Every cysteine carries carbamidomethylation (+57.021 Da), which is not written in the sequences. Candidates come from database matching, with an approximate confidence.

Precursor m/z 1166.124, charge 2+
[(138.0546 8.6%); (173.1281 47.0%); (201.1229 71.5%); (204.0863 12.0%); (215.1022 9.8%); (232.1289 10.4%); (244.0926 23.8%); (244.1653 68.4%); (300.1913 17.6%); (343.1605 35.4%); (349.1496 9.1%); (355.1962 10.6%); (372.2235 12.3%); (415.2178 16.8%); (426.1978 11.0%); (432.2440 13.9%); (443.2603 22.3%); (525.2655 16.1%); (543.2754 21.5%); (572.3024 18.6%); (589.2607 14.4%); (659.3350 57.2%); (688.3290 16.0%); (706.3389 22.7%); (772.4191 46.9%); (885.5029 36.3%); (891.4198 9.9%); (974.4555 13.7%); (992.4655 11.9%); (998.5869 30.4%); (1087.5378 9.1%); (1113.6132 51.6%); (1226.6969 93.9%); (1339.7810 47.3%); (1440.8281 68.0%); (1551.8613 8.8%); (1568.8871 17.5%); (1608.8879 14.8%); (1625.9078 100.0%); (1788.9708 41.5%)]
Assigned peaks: y2 = 244.1653, y3 = 372.2235, y4 = 443.2603, y5 = 572.3024, y6 = 659.3350, y7 = 772.4191, y8 = 885.5029, y9 = 998.5869, y10 = 1113.6132, y11 = 1226.6969, y12 = 1339.7810, y13 = 1440.8281, y14 = 1568.8871, y15 = 1625.9078, y16 = 1788.9708, b2 = 201.1229, b3 = 300.1913, b4 = 415.2178, b5 = 543.2754, b6 = 706.3389, b8 = 891.4198, b9 = 992.4655, y3-NH3 = 355.1962, y14-NH3 = 1551.8613, y15-NH3 = 1608.8879, b5-H2O = 525.2655, b6-H2O = 688.3290, b9-H2O = 974.4555, b10-H2O = 1087.5378, a2 = 173.1281, VD internal = 215.1022, DQ internal = 244.0926, VDQ internal = 343.1605, QYG internal = 349.1496, EAQP internal = 426.1978
Likeliest peptide: TVVDQYGQTILDLLLSEAQPK
Confidence in the match: 99%
Modifications: none
Formula: C104H171N25O35
Explained intensity: 95%
Bond coverage: 18 of 20
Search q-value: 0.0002
Organism: Brassica napus
Stretches of unproven order: T1-V2, P20-K21

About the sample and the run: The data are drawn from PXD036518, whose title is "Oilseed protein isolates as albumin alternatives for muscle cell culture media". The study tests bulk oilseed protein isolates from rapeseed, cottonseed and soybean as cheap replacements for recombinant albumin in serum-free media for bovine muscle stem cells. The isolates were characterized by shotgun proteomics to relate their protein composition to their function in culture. The sample: organism: Brassica napus; material: rapeseed protein isolate; extract: alkaline extraction, acid precipitation, soluble at pH 7.2, ultrafiltration 3 kDa. Peptides were produced with trypsin as the protease. Setup: Orbitrap Exploris 480, HCD.